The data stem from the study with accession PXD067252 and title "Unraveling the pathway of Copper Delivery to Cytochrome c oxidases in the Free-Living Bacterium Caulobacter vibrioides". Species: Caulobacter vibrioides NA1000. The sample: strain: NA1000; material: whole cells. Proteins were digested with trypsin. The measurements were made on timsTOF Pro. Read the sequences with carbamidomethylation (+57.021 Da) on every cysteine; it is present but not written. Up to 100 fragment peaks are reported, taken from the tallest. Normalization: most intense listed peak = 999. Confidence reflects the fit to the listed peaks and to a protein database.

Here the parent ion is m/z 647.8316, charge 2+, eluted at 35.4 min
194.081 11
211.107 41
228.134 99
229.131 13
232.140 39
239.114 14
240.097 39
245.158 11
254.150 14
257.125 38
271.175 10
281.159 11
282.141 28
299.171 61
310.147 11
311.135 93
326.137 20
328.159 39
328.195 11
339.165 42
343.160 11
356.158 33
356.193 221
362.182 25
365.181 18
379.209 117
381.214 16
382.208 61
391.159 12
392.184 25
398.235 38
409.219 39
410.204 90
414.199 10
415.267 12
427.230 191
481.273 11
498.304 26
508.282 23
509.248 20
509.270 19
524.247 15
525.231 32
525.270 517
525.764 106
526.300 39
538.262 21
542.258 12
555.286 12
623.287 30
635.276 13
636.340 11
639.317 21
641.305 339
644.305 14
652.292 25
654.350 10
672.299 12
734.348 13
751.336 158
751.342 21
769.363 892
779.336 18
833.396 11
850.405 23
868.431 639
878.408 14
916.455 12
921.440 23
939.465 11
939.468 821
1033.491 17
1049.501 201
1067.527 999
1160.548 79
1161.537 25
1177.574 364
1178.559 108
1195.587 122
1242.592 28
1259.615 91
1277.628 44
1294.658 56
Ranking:
  VQQAVQDFFGR	99%
Modified residues: none; Formula: C58H87N17O17; Mass error: +1.6 ppm; Explained intensity: 73%; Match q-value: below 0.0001; Protein: Chaperone protein DnaK (dnaK, P20442); Protein positions: 344-354; Organism: Caulobacter vibrioides
Ions assigned:
1067.527  y9
769.363  y6
939.468  y8
868.431  y7
1177.574  y10-H2O
641.305  y5
356.193  b3
427.230  b4
1195.587  y10
379.209  y3
1178.559  y10-NH3
228.134  b2
410.204  b4-NH3
299.171  internal-QAV
1294.658  precursor
339.165  b3-NH3
211.107  b2-NH3
232.140  y2
526.300  b5
409.219  b4-H2O
328.159  internal-QQA
257.125  internal-QQ
498.304  a5
362.182  y3-NH3
639.317  precursor-NH3^2
509.248  y4-NH3
509.270  b5-NH3
229.131  internal-QQ-CO
916.455  b8
391.159  internal-QDF
343.160  internal-VQD
328.195  a3
414.199  internal-AVQD